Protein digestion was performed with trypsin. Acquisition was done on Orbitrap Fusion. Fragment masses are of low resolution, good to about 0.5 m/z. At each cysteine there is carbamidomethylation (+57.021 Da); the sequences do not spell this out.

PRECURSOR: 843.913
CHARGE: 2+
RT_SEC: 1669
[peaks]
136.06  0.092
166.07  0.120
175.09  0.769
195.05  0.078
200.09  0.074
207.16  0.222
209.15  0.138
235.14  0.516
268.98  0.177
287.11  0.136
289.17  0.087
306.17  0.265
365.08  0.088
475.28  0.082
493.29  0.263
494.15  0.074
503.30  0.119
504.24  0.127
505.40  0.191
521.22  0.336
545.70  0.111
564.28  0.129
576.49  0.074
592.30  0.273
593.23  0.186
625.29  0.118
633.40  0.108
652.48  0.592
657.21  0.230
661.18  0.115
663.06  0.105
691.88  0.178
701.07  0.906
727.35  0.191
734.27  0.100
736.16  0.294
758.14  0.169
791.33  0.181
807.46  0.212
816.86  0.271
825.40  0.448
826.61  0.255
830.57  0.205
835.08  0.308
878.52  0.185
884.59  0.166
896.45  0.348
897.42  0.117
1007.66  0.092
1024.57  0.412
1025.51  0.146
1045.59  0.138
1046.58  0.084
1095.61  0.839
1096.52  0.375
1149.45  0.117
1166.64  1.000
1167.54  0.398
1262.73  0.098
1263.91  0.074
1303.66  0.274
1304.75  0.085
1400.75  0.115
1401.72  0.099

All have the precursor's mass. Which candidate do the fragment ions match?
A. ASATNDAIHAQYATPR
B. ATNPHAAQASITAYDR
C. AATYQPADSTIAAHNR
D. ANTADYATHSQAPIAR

Answer: B (ATNPHAAQASITAYDR). Tally of matched b and y ions: 2 for A, 18 for B, 3 for C and 4 for D.

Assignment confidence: high
Labelled peaks: immonium Y at 136.06 | y1 at 175.09 | b3 at 287.11 | b10(2+) at 475.28 | a5 at 493.29 | b5-H2O at 503.30 | b5-NH3 at 504.24 | b5 at 521.22 | a6 at 564.28 | b6 at 592.30 | y5 at 625.29 | y12(2+) at 652.48 | y13(2+) at 701.07 | y14(2+) at 758.14 | b8 at 791.33 | y7-H2O at 807.46 | y7 at 825.40 | precursor-H2O(2+) at 835.08 | y8 at 896.45 | y8 13C at 897.42 | y9 at 1024.57 | y9 13C at 1025.51 | b11-NH3 at 1045.59 | b11-NH3 13C at 1046.58 | y10 at 1095.61 | y10 13C at 1096.52 | y11 at 1166.64 | y11 13C at 1167.54 | y12 at 1303.66 | y12 13C at 1304.75 | y13 at 1400.75 | y13 13C at 1401.72